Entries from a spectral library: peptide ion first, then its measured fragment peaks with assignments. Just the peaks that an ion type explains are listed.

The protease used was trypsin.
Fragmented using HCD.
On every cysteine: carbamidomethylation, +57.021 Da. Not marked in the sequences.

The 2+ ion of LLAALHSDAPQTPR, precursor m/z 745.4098
175.119 / 4 = y1
199.180 / 11 = a2
225.098 / 3 = internal-HS
227.175 / 17 = b2
251.150 / 3 = internal-LH
255.145 / 4 = y2-NH3
256.165 / 10 = internal-LAA
272.171 / 9 = y2
298.212 / 28 = b3
322.187 / 3 = internal-ALH
340.124 / 3 = internal-HSD
341.254 / 10 = a4
369.249 / 37 = b4
373.219 / 4 = y3
454.338 / 7 = a5
482.333 / 8 = b5
495.741 / 10 = y9-H2O^2
504.746 / 36 = y9^2
552.282 / 4 = y10-H2O^2
561.288 / 11 = y10^2
581.303 / 2 = y5-NH3
587.802 / 2 = y11-H2O^2
591.397 / 8 = a6
596.806 / 10 = y11^2
598.330 / 24 = y5
619.392 / 18 = b6
623.319 / 4 = y12-H2O^2
632.325 / 31 = y12^2
669.367 / 51 = y6
688.412 / 2 = b7-H2O
688.867 / 9 = y13^2
706.423 / 6 = b7
736.403 / 16 = prec-H2O^2
784.393 / 23 = y7
803.440 / 2 = b8-H2O
821.450 / 12 = b8
853.418 / 2 = y8-H2O
871.425 / 80 = y8
892.488 / 11 = b9
990.475 / 4 = y9-H2O
991.464 / 3 = y9-NH3
1008.483 / 100 = y9
1117.597 / 4 = b11
1121.567 / 24 = y10
1192.603 / 11 = y11
1263.639 / 17 = y12
Conf.: secure

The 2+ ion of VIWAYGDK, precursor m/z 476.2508
129.102 / 16 = y1-H2O
130.086 / 5 = y1-NH3
136.076 / 19 = Y immonium
147.113 / 12 = y1
159.092 / 18 = W immonium
185.165 / 87 = a2
213.160 / 15 = b2
230.129 / 5 = internal-WA-CO
258.123 / 12 = internal-WA
262.139 / 6 = y2
319.161 / 22 = y3
336.119 / 5 = internal-YGD
361.661 / 9 = y6-NH3^2
467.244 / 11 = prec-H2O^2
482.224 / 47 = y4
553.261 / 36 = y5
721.330 / 3 = y6-H2O
722.317 / 3 = y6-NH3
739.340 / 100 = y6
852.424 / 11 = y7
Conf.: secure

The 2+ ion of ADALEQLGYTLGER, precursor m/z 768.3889
157.133 / 5 = internal-AL-CO
175.119 / 9 = y1
185.128 / 6 = internal-AL
187.071 / 9 = b2
215.139 / 5 = internal-TL
240.098 / 6 = b3-H2O
243.134 / 8 = internal-LE
258.108 / 46 = b3
300.155 / 6 = internal-DAL
314.170 / 5 = internal-ALE
343.197 / 10 = a4
353.181 / 5 = b4-H2O
361.183 / 10 = y3
371.192 / 14 = b4
474.266 / 8 = y4
500.234 / 8 = b5
575.314 / 19 = y5
628.293 / 7 = b6
738.377 / 16 = y6
741.378 / 6 = b7
795.398 / 100 = y7
908.482 / 53 = y8
1019.514 / 10 = y9-NH3
1036.540 / 56 = y9
1147.572 / 6 = y10-H2O
1148.561 / 7 = y10-NH3
1165.583 / 58 = y10
1278.665 / 7 = y11
Conf.: secure